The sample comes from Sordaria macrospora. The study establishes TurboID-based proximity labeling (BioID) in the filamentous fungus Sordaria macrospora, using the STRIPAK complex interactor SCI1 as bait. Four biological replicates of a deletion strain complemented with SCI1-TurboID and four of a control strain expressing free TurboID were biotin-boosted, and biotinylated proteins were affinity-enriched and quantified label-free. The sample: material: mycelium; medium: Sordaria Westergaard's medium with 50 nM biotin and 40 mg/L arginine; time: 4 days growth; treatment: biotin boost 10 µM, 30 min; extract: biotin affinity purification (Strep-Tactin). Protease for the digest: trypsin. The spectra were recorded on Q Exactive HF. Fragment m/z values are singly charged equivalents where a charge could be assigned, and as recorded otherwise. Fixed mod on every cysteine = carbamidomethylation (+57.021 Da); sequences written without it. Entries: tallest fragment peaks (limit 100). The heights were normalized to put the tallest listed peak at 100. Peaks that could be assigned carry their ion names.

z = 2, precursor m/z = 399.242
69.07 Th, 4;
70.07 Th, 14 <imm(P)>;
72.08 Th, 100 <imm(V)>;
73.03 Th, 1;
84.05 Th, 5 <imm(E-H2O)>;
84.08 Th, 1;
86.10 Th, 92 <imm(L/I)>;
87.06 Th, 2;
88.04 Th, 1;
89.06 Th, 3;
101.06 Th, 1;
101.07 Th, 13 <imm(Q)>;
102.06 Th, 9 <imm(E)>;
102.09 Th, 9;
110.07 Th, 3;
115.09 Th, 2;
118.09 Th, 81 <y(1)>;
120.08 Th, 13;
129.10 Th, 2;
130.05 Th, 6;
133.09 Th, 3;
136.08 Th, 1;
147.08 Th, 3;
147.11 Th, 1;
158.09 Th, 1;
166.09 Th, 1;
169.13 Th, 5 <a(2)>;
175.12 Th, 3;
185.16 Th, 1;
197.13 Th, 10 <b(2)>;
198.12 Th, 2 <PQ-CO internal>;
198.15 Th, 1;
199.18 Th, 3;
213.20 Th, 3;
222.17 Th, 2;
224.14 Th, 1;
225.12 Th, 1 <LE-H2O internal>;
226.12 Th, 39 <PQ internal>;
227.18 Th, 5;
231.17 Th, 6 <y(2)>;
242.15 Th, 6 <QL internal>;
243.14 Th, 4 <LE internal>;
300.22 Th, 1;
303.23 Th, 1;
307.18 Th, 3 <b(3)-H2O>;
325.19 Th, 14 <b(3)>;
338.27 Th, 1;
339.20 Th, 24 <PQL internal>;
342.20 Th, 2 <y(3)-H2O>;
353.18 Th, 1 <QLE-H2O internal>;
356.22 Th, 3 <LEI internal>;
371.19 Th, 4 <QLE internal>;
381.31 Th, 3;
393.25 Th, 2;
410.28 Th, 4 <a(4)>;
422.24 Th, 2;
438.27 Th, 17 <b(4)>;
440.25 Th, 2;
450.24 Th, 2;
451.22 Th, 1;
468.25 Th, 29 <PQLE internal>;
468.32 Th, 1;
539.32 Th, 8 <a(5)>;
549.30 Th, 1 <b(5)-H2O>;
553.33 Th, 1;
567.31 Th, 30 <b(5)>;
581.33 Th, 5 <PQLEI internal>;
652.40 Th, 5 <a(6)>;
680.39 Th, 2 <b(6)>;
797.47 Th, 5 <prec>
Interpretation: VPQLEIV (very likely, 90%)
Molecular formula: C37H64N8O11; Calculated monoisotopic mass: 796.4695 Da; Bond coverage: 5 of 6; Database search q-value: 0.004; Protein: Alpha-S1-casein (CSN1S1, P02662); Location: 121-127; Stretches of unproven order: V1-P2